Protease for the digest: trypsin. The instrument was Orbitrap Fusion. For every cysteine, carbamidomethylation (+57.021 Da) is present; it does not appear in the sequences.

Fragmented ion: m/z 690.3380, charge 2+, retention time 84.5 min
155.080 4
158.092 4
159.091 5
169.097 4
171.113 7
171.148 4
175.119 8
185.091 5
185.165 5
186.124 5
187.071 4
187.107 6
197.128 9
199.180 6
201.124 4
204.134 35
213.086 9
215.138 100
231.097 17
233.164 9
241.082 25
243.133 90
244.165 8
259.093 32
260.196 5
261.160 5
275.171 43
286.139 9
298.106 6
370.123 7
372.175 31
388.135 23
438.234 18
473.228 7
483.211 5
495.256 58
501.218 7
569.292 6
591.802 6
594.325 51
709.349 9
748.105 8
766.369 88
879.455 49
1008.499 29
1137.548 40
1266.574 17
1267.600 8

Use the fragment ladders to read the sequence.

Precursor m/z 690.3380, charge 2+, neutral mass 1378.661 Da.

From the C-terminus, the y series, with water plus one proton (19.018) as its origin:
y2 204.134: +185.116 = perhaps G + K (order unknown)
y3 275.171: +71.037 = A
y4 438.234: +163.063 = Y
y5 495.256: +57.022 = G
y6 594.325: +99.069 = V
y7 709.349: +115.024 = D
y8 766.369: +57.020 = G
y9 879.455: +113.086 = L/I
y10 1008.499: +129.044 = E
y11 1137.548: +129.049 = E
y12 1266.574: +129.026 = E
Gap between the last y ion and the whole peptide (MH+): 113.09 = L/I

b ladder (N-terminus first), start = proton (1.007):
b2 243.133: +242.126 = perhaps E + L/I, or K + N (order unknown)
b3 372.175: +129.042 = E
b4 501.218: +129.043 = E

What the steps support is LEEELGDVGYA<gap 185.116>; they leave the rest open. L stands for leucine or isoleucine, which have the same mass.

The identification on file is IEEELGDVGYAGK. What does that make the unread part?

The gap of 185.116 is GK, calculated 185.116.
Whole peptide: calculated 1378.662 Da, measured 1378.661.

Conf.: 0.99
Peaks accounted for: 204.13 y2 | 275.17 y3 | 438.23 y4 | 495.26 y5 | 594.33 y6 | 709.35 y7 | 766.37 y8 | 879.46 y9 | 1008.50 y10 | 1137.55 y11 | 1266.57 y12 | 243.13 b2 | 372.18 b3 | 501.22 b4 | 186.12 y2-H2O | 187.11 y2-NH3 | 483.21 b4-H2O | 215.14 a2 | 171.11 internal LG | 231.10 internal EE-CO | 241.08 internal EE-H2O | 259.09 internal EE | 286.14 internal LGD | 370.12 internal EEE-H2O | 388.14 internal EEE